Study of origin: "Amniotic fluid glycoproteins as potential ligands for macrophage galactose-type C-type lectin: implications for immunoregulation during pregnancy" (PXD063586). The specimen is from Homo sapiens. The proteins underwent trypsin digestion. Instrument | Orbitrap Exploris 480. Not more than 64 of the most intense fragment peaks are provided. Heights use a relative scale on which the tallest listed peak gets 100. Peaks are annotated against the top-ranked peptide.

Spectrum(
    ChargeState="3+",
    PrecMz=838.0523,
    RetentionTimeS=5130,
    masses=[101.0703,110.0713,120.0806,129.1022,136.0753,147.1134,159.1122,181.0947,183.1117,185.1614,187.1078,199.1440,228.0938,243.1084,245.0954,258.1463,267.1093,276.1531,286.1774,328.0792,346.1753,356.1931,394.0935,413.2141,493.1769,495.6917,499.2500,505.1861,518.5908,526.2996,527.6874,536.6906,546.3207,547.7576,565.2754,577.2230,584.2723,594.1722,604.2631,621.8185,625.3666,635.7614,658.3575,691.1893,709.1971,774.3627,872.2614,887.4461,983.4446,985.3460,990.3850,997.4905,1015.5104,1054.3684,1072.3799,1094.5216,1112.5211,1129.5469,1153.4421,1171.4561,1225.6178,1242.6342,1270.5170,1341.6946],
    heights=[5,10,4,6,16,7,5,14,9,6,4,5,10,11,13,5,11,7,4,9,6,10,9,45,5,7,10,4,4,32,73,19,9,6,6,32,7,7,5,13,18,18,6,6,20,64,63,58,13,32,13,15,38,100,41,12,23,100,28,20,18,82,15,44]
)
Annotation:
147.1134: y1 +K
276.1531: y2 +E
413.2141: y3 +H
526.2996: y4 +L
625.3666: y5 +V
774.3627: y6 +C[Methylthio]
887.4461: y7 +L
1015.5104: y8 +Q
1129.5469: y9 +N
565.2754: y9++
1242.6342: y10 +L
621.8185: y10++
1341.6946: y11 +V
245.0954: b2 +M[Oxidation]P
394.0935: b3 +C[Methylthio]
594.1722: b5 +AE
709.1971: b6 +D
872.2614: b7 +Y
985.3460: b8 +L
1072.3799: b9 +S
1171.4561: b10 +V
1270.5170: b11 +V
129.1022: y1-H2O
258.1463: y2-H2O
997.4905: y8-H2O
499.2500: y8-H2O++
1112.5211: y9-NH3
1225.6178: y10-NH3
691.1893: b6-H2O
1054.3684: b9-H2O
1153.4421: b10-H2O
159.1122: int SV-CO
187.1078: int SV
199.1440: int VV
243.1084: int NQ
267.1093: int HE
286.1774: int SVV
356.1931: int LNQ
505.1861: int NQLC[Methylthio]
101.0703: imm(Q)
110.0713: imm(H)
136.0753: imm(Y)
Likeliest peptide: M[Oxidation]PC[Methylthio]AEDYLSVVLNQLC[Methylthio]VLHEK
Assignment confidence: 0.80
Also possible: PM[Oxidation]C[Methylthio]AEDYLSVVLNQLC[Methylthio]VLHEK, 0.20
Two adjacent residues could be the other way round.
Neutral mass: 2511.135 Da